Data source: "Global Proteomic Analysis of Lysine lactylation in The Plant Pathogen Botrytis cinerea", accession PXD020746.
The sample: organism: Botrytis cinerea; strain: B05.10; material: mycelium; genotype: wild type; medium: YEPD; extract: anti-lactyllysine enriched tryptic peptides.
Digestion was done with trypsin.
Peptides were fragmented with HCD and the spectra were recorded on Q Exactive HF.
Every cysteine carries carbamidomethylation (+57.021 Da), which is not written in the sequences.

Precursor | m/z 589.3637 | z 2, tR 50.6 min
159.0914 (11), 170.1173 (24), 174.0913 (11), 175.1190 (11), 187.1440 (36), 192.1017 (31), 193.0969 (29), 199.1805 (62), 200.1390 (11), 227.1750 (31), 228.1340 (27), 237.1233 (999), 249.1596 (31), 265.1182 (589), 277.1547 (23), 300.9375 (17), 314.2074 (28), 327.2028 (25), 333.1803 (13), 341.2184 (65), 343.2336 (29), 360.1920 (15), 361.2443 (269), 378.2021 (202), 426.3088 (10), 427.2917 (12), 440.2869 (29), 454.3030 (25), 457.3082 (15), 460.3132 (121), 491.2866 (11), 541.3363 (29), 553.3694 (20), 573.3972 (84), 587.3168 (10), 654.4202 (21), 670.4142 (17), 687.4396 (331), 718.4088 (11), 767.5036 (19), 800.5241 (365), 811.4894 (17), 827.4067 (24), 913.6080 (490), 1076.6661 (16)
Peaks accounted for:
  361.2443 y2
  460.3132 y3
  573.3972 y4
  687.4396 y5
  800.5241 y6
  913.6080 y7
  457.3082 y7 2+
  1076.6661 y8
  265.1182 b2
  378.2021 b3
  491.2866 b4
  718.4088 b6
  343.2336 y2-H2O
  670.4142 y5-NH3
  360.1920 b3-H2O
  587.3168 b5-H2O
  237.1233 a2
  199.1805 internal LL-CO
  200.1390 internal LN-CO
  227.1750 internal LL
  228.1340 internal LN
  249.1596 internal YL-CO
  277.1547 internal YL
  314.2074 internal VK(hib)
  327.2028 internal NLV
  341.2184 internal LLN
  427.2917 internal LVK(hib)
  440.2869 internal LNLV
  454.3030 internal LLNL
  541.3363 internal NLVK(hib)
Potential peptides:
  TYLLNLVK(hib)K (0.80)
  TYLLNLVKK(hib) (0.10)
Same sequence; the site is what is uncertain.
Neutral mass: 1176.713 Da